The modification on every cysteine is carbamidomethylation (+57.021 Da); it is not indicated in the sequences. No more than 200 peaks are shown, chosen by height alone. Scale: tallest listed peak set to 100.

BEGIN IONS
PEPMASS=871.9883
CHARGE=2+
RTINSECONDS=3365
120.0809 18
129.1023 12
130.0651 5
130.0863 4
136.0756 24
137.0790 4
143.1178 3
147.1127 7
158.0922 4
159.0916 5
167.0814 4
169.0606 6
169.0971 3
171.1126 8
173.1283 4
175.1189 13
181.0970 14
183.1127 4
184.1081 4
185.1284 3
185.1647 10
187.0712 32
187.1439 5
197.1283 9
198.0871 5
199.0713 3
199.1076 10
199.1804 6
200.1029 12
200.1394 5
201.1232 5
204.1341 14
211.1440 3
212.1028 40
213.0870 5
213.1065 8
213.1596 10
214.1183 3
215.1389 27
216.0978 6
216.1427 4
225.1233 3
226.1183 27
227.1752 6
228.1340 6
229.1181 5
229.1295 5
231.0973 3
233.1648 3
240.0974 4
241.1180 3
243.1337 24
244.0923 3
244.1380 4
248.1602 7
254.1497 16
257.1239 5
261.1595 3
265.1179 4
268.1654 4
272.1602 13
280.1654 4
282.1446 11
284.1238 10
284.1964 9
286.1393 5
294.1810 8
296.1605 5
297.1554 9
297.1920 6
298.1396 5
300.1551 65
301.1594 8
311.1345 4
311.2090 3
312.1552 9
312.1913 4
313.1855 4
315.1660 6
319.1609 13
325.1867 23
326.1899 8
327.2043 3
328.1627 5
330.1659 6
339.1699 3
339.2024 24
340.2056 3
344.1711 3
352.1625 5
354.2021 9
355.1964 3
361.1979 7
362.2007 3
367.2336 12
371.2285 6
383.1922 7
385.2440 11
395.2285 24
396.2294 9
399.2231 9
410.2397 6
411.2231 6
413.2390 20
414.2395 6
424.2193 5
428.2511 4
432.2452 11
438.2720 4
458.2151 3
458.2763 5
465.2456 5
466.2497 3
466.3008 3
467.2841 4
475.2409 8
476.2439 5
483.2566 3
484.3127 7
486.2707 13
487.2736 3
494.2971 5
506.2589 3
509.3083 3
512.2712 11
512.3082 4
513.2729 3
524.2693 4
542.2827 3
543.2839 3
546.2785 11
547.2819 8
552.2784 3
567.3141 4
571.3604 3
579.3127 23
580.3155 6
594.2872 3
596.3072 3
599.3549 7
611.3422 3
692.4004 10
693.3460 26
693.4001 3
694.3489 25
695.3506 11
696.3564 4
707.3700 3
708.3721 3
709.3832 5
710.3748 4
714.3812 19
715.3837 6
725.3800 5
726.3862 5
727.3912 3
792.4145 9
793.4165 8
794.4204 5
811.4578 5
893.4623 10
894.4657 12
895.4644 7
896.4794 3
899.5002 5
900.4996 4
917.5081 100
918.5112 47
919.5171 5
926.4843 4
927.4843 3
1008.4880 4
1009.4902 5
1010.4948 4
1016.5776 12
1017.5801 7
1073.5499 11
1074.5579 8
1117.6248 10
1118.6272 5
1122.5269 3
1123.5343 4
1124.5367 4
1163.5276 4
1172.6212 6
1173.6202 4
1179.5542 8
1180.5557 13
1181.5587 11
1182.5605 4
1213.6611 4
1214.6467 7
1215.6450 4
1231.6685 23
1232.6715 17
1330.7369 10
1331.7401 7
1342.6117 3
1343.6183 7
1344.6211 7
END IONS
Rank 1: EGILVNTVPQIFLDGK (confidence 99%)
PTMs: none
Molecular formula: C80H131N19O24
Mass error: +0.4 ppm
Matched intensity: 45%
Cleavages seen: 13 of 15
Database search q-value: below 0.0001
Protein: Glutaredoxin-3 (Grx3) (VSAL_I1696, B6EMJ5)
Position in protein: 54-69
Protein's organism: Aliivibrio salmonicida
Measured neutral mass: 1741.962 Da
Fragment annotation: 147.11 y1, 204.13 y2, 319.16 y3, 432.25 y4, 579.31 y5, 692.40 y6, 917.51 y8, 1016.58 y9, 1117.62 y10, 1231.67 y11, 1330.74 y12, 187.07 b2, 300.16 b3, 413.24 b4, 512.31 b5, 129.10 y1-H2O, 130.09 y1-NH3, 899.50 y8-H2O, 1213.66 y11-H2O, 1214.65 y11-NH3, 169.06 b2-H2O, 282.14 b3-H2O, 395.23 b4-H2O, 494.30 b5-H2O, 709.38 b7-H2O, 710.37 b7-NH3, 272.16 a3, 385.24 a4, 484.31 a5, 284.20 internal GIL, 286.14 internal LDG, 297.16 internal VNT-H2O, 315.17 internal VNT, 325.19 internal VPQ, 327.20 internal LVN, 339.20 internal PQI, 428.25 internal LVNT, 438.27 internal VPQI, 486.27 internal PQIF, 599.35 internal PQIFL, 714.38 internal PQIFLD, 120.08 F immonium, 301.16 b3 isotope, 326.19 internal VPQ isotope, 340.21 internal PQI isotope, 396.23 b4-H2O isotope, 414.24 b4 isotope, 487.27 internal PQIF isotope, 580.32 y5 isotope, 693.40 y6 isotope, 715.38 internal PQIFLD isotope, 900.50 y8-H2O isotope, 918.51 y8 isotope, 919.52 y8 2nd isotope, 1017.58 y9 isotope, 1118.63 y10 isotope, 1215.65 y11-NH3 isotope, 1232.67 y11 isotope, 1331.74 y12 isotope

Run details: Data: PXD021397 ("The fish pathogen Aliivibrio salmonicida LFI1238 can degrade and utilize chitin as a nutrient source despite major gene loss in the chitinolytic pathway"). Derived from Aliivibrio salmonicida LFI1238. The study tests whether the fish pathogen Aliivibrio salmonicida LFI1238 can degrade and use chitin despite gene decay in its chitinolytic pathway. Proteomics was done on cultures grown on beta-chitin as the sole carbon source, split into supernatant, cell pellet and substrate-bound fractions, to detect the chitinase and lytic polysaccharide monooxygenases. The sample: strain: LFI1238; medium: minimal medium with 1% beta-chitin as sole carbon source; time: mid-exponential phase. Digestion protease: trypsin. Instrument: Q Exactive; fragmentation: HCD.